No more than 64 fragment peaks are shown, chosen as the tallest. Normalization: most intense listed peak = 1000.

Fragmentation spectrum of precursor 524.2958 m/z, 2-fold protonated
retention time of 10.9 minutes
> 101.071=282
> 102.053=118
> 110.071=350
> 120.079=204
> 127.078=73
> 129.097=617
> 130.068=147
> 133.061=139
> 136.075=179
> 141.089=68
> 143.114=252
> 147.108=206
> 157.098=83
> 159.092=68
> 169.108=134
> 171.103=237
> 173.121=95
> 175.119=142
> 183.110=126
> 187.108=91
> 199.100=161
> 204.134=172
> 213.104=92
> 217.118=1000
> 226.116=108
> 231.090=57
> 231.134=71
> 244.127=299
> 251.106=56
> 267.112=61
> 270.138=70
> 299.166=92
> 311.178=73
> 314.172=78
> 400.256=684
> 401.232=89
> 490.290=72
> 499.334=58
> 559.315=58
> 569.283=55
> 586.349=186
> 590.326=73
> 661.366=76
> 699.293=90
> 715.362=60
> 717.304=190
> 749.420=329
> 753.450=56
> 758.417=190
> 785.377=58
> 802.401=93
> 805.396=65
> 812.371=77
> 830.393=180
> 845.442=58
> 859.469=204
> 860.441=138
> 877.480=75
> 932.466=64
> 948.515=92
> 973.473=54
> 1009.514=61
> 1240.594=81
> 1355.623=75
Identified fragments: 204.134 y2 +GK; 400.256 y4 +PV; 749.420 y7 +YSV; 877.480 y8 +Q; 948.515 y9 +A; 187.108 y2-17; 859.469 y8-18; 101.071 Imm-Q; 136.075 Imm-Y
Top hit: VAQYSVPVGK (0.99)
Chemical formula: C48H78N12O14
Calculated monoisotopic mass: 1046.5760 Da
Precursor neutral mass: 1046.577 Da
Residues whose order the peaks leave open: Y4-V6, P7-V8, G9-K10

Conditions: Cleaved with trypsin.